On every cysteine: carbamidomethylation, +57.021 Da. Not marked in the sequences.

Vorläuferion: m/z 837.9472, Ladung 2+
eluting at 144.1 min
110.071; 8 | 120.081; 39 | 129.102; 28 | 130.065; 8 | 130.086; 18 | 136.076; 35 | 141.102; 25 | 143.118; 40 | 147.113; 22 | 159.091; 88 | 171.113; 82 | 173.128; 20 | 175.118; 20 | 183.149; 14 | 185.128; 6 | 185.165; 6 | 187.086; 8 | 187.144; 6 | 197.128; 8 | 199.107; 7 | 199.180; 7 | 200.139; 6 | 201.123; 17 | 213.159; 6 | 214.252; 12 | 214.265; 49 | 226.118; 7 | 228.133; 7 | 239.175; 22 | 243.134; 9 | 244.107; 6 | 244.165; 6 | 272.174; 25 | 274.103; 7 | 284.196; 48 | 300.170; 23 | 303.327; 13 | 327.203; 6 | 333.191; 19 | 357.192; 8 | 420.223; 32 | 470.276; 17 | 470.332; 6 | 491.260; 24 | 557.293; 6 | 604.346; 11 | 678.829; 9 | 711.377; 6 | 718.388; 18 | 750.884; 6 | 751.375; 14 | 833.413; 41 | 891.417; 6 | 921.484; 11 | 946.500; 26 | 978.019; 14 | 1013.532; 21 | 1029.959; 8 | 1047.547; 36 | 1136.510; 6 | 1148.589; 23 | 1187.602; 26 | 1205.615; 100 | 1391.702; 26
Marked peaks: y1 147.113, y2 333.191, y3 420.223, y4 491.260, y5 604.346, y6 718.388, y7 833.413, y8 946.500, y9 1047.547, y10 1148.589, y11 1205.615, y12 1391.702, b2 171.113, b3 284.196, b4 470.276, y1-H2O 129.102, y1-NH3 130.086, y11-H2O 1187.602, b7-H2O 711.377, a2 143.118, internal LA 185.128, internal VL-CO 185.165, internal NL-CO 200.139, internal VL 213.159, internal NL 228.133, internal WG 244.107, internal LW-CO 272.174, internal LW 300.170, internal LWG 357.192, imm. W 159.091
Proposed sequence: AVLWGTTLDNLASWK
Confidence in the match: high
Next best: none in contention
Chemical formula: C78H119N19O22; Theoretical neutral mass: 1673.8777 Da; Bonds covered: 13 of 14; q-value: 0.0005; Residues whose order the peaks leave open: A1-V2

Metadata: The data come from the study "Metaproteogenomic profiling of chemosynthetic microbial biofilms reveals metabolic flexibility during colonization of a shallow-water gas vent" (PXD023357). The sample: organism: microbial mat metagenome (Epsilon- and Gammaproteobacteria); material: filamentous microbial biofilm; setting: shallow-water marine gas vent, about 3 m depth; extract: total protein, Laemmli buffer and urea, in-gel trypsin digest; method: label-free nanoLC-MS/MS, C18, Q Exactive HF, data-dependent acquisition. Proteins were subjected to digestion with trypsin.